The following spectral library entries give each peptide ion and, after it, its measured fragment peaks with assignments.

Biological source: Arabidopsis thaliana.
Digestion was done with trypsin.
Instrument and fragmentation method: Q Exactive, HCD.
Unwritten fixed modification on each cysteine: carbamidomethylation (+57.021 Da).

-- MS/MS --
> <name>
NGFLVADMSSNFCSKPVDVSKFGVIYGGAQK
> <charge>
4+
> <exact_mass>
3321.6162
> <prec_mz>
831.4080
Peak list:
233.1648 : 0.07 "internal FL-CO"
258.1446 : 0.04 "y(2)-NH3"
260.1027 : 0.11
261.1598 : 0.05 "internal FL"
286.1391 : 0.16 "internal VAD"
291.1446 : 0.08 "a(3)"
301.1279 : 0.04 "b(3)-H2O"
302.1105 : 0.11 "b(3)-NH3"
312.1554 : 0.06 "y(6)(2+)"
314.1526 : 0.05
318.1815 : 0.06 "internal GFL"
319.1400 : 1.00 "b(3)"
349.1509 : 0.05 "internal SNF"
373.1886 : 0.05
376.1655 : 0.05 "internal CSK"
399.2246 : 0.05 "internal LVAD"
411.2254 : 0.04 "internal PVDV"
415.1982 : 0.09 "b(4)-NH3"
432.2238 : 0.19 "b(4)"
460.2513 : 0.14 "y(5)"
514.2678 : 0.05 "b(5)-NH3"
531.2915 : 0.05 "b(5)"
584.3339 : 0.06 "y(11)(2+)"
623.3146 : 0.23 "y(6)"
627.8464 : 0.05 "y(12)(2+)"
677.3837 : 0.06 "y(13)(2+)"
736.3970 : 0.22 "y(7)"
825.7435 : 0.05 "y(23)(3+)"
826.0823 : 0.09 "y(23)(3+) 13C"
835.4698 : 0.08 "y(8)"
869.4153 : 0.04 "y(24)(3+)"
869.7571 : 0.08 "y(24)(3+) 13C"
892.4892 : 0.38 "y(9)"
897.5036 : 0.05
908.1094 : 0.13
920.0168 : 0.05
931.4536 : 0.14 "y(26)(3+)"
941.0207 : 0.06
964.4765 : 0.09 "y(27)(3+)"
964.8063 : 0.20 "y(27)(3+) 13C"
1002.4962 : 0.08
1020.5291 : 0.09 "y(19)(2+)"
1039.5596 : 0.40 "y(10)"
1086.0538 : 0.07
1086.5793 : 0.19
1094.0620 : 0.06 "y(20)(2+)"
1094.5759 : 0.11
1142.5741 : 0.05 "y(21)-NH3(2+)"
1151.0885 : 0.06 "y(21)(2+)"
1167.6495 : 0.07 "y(11)"
1194.5988 : 0.12 "y(22)(2+)"
1217.6147 : 0.04
1221.5739 : 0.04
1238.1310 : 0.13 "y(23)(2+)"
1238.6130 : 0.18
1254.6887 : 0.11 "y(12)"
1304.1299 : 0.05
1353.7280 : 0.05 "y(13)"
1361.1617 : 0.05 "y(25)(2+)"
1361.6455 : 0.12
1396.6782 : 0.08 "y(26)(2+)"
1468.7777 : 0.05 "y(14)"
1664.9113 : 0.19 "y(16)"
1665.8878 : 0.14
Match confidence: secure, 99%

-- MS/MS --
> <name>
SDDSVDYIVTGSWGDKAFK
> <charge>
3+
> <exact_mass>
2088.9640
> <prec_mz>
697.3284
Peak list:
157.0607 : 0.36
159.0915 : 0.35 "W immonium"
175.0709 : 0.35 "a(2)"
178.0530 : 0.32
203.0660 : 0.62 "b(2)"
210.0250 : 0.16
224.0658 : 0.17
244.1651 : 0.14
249.1595 : 0.20
251.1013 : 0.24
269.0880 : 0.33
277.1546 : 0.23 "y(2)-NH3"
279.0967 : 0.31
284.1230 : 0.12 "internal DSV-H2O"
294.1808 : 0.15 "y(2)"
300.0832 : 0.10 "b(3)-H2O"
302.1334 : 0.16 "internal DSV"
307.1030 : 0.14
318.0920 : 0.22 "b(3)"
324.1284 : 0.11
350.1476 : 0.12
352.1248 : 0.25
370.1344 : 0.21
378.1628 : 0.10 "internal VDY"
387.1165 : 0.21 "b(4)-H2O"
392.1800 : 0.20 "internal DYI"
405.1245 : 0.19 "b(4)"
417.1589 : 0.10 "internal DDSV"
470.1655 : 0.10
488.1804 : 0.21
493.3117 : 0.13 "y(4)"
498.2650 : 0.12
515.1859 : 0.10
565.8301 : 0.12
592.2781 : 0.12
598.3059 : 0.12 "y(11)(2+)"
613.3288 : 1.00
658.8737 : 0.11
659.3714 : 0.13
665.3581 : 0.18 "y(6)"
705.3665 : 0.10
718.8995 : 0.13
723.3921 : 0.20
736.3712 : 0.09 "y(13)(2+)"
741.4257 : 0.48
768.4268 : 0.11
779.9368 : 0.28
803.3679 : 0.14
851.4311 : 0.14 "y(7)"
852.4503 : 0.13
853.4825 : 0.14
854.5064 : 0.37
861.4512 : 0.12
938.4620 : 0.15 "y(8)"
944.4537 : 0.10 "y(17)(2+)"
967.5954 : 0.33
995.4953 : 0.40 "y(9)"
997.4841 : 0.10
1096.5402 : 0.67 "y(10)"
1130.6509 : 0.23
1195.6154 : 0.57 "y(11)"
1197.5959 : 0.11
1308.6948 : 0.16 "y(12)"
1309.6788 : 0.10
Match confidence: secure, 99%

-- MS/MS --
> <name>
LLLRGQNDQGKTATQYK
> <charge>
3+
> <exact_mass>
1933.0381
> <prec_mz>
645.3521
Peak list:
136.0759 : 1.00 "Y immonium"
147.1130 : 0.47 "y(1)"
186.1236 : 0.08
199.1807 : 0.23 "a(2)"
201.1247 : 0.08
210.0268 : 0.14
225.0990 : 0.11
226.1177 : 0.20
227.1759 : 0.18 "b(2)"
236.0681 : 0.09
244.1291 : 0.13
245.1128 : 0.08
251.1021 : 0.14
253.0932 : 0.41
262.1394 : 0.74
263.0703 : 0.13
273.1247 : 0.09
292.1658 : 0.18 "y(2)-H2O"
310.1764 : 0.23 "y(2)"
331.2246 : 0.08
359.1561 : 0.09
364.7293 : 0.14
364.7737 : 0.12
368.1216 : 0.12
377.1669 : 0.30
378.8013 : 0.08
381.1878 : 0.08
407.1417 : 0.08
407.1938 : 0.16
425.1439 : 0.08
449.6930 : 0.32
481.2039 : 0.15
492.1954 : 0.20
522.2149 : 0.14
544.2531 : 0.10
549.3019 : 0.09
589.2125 : 0.18
601.2737 : 0.09
601.8985 : 0.09
607.2212 : 0.79
610.3207 : 0.12 "y(5)"
621.2681 : 0.12
637.2457 : 0.16
640.0107 : 0.11
641.2592 : 0.11
659.2767 : 0.17
662.8743 : 0.10 "b(12)(2+)"
681.4447 : 0.13 "b(6)"
684.3411 : 0.23
691.8824 : 0.10
711.3692 : 0.55 "y(6)"
735.3147 : 0.29
752.2727 : 0.12
771.3107 : 0.11
795.4735 : 0.15
797.4380 : 0.11
797.8369 : 0.10
824.0162 : 0.12
896.4870 : 0.26 "y(8)"
910.5066 : 0.78 "b(8)"
1013.4006 : 0.18
1038.5697 : 0.13 "b(9)"
1059.4277 : 0.14
1095.5945 : 0.24 "b(10)"
Match confidence: secure, 99%